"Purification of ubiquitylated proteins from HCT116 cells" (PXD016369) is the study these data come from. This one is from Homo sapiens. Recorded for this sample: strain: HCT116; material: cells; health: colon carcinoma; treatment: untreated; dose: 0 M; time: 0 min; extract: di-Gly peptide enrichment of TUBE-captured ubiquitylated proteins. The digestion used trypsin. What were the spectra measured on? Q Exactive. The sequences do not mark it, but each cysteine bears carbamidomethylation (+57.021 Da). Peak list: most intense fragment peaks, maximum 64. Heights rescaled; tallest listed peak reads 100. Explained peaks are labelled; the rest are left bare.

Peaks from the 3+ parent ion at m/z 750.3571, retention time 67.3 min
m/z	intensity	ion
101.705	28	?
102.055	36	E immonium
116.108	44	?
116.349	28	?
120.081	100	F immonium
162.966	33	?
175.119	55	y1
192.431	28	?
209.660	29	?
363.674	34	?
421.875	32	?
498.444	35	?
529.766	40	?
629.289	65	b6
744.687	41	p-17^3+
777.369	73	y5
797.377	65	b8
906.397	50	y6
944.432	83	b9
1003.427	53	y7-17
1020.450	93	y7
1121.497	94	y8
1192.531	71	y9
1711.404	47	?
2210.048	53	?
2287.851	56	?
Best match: SPTQSQPAFLATNEEK(+114.04)CAR
Confidence: 98%
Formula: C93H149N29O34S
Theoretical neutral mass: 2248.0542 Da
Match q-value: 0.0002
Organism: Homo sapiens
Neutral mass: 2248.049 Da
Order taken from the database: S1-Q6, P7-A8, E15-A18